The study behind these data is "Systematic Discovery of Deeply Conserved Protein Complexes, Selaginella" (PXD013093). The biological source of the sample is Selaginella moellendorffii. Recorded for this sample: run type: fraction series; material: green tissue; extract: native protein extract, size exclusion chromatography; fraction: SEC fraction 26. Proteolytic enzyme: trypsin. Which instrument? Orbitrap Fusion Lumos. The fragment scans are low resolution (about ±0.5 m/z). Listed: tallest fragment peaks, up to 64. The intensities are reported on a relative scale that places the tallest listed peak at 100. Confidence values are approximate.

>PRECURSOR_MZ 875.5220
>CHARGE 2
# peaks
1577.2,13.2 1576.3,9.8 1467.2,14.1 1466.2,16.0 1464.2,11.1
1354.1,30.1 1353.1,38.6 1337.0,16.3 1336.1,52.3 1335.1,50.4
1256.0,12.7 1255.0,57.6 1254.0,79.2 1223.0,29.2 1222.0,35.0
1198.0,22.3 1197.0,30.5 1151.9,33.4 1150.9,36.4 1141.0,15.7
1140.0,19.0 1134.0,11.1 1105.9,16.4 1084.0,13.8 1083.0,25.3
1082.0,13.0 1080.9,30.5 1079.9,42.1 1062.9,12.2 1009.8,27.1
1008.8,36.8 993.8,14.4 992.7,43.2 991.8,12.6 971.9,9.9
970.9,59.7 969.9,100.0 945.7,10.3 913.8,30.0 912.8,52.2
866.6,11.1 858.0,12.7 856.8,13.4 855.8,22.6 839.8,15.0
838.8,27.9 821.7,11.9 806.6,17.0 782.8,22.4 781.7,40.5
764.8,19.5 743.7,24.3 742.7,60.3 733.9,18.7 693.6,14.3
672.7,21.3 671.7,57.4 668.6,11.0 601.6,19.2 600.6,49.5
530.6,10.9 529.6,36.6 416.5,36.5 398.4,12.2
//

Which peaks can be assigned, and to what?
416.5 y(3) | 529.6 y(4) | 600.6 y(5) | 671.7 y(6) | 742.7 y(7) | 855.8 y(8) | 912.8 y(9) | 969.9 y(10) | 1083.0 y(11) | 1140.0 y(12) | 1197.0 y(13) | 1254.0 y(14) | 1353.1 y(15) | 1466.2 y(16) | 733.9 y(16)^2+ | 398.4 b(4) | 668.6 b(8) | 781.7 b(9) | 838.8 b(10) | 1008.8 b(12) | 1079.9 b(13) | 1150.9 b(14) | 1222.0 b(15) | 1335.1 b(16) | 1576.3 b(18) | 764.8 b(9)-NH3 | 821.7 b(10)-NH3 | 991.8 b(12)-NH3 | 1062.9 b(13)-NH3 | 1134.0 b(14)-NH3 | 866.6 precursor-H2O^2+ | 530.6 y(4) isotope | 601.6 y(5) isotope | 672.7 y(6) isotope | 743.7 y(7) isotope | 782.8 b(9) isotope | 839.8 b(10) isotope | 856.8 y(8) isotope | 913.8 y(9) isotope | 970.9 y(10) isotope | 1009.8 b(12) isotope | 1080.9 b(13) isotope | 1084.0 y(11) isotope | 1141.0 y(12) isotope | 1151.9 b(14) isotope | 1198.0 y(13) isotope | 1223.0 b(15) isotope | 1255.0 y(14) isotope | 1354.1 y(15) isotope | 1467.2 y(16) isotope

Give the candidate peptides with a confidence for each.
NAVIVGGGLGGLAAAIQLR
How sure: secure
Also possible: none